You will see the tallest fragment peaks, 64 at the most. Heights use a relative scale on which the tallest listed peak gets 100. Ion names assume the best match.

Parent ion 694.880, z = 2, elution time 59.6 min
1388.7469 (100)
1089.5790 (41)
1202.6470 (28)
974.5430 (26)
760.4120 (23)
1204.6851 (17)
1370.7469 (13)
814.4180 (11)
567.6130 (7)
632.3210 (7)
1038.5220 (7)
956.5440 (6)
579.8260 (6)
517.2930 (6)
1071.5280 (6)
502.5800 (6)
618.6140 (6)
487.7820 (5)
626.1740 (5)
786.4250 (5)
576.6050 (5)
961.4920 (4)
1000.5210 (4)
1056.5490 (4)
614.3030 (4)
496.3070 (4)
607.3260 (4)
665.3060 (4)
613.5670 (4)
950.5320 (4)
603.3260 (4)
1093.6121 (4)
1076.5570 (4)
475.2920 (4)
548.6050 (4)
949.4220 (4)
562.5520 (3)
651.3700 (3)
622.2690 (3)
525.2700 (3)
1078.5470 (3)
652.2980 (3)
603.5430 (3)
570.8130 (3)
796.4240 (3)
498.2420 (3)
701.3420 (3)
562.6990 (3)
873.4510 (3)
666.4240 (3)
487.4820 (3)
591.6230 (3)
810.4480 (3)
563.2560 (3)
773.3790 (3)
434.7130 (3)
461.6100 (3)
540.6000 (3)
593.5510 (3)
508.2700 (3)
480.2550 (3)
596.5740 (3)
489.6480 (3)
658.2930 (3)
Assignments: y4 at 517.2930, y5 at 632.3210, y6 at 760.4120, y8 at 974.5430, y8^2 at 487.7820, y9 at 1089.5790, y10 at 1202.6470, y11^2 at 651.3700, b9 at 1000.5210, y5-H2O at 614.3030, y8-H2O at 956.5440, precursor at 1388.7469
Potential peptides:
#1 SVIDTIKDQIEK, almost certain
Formula: C60H105N15O22 | Calculated monoisotopic mass: 1387.7559 Da | Matched intensity: 53% | Bond coverage: 8 of 11 | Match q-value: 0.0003 | Order not fixed by the main ion series: T5-I6, I10-K12

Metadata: Proteins were proteolysed with trypsin. Instrument of acquisition: timsTOF Pro.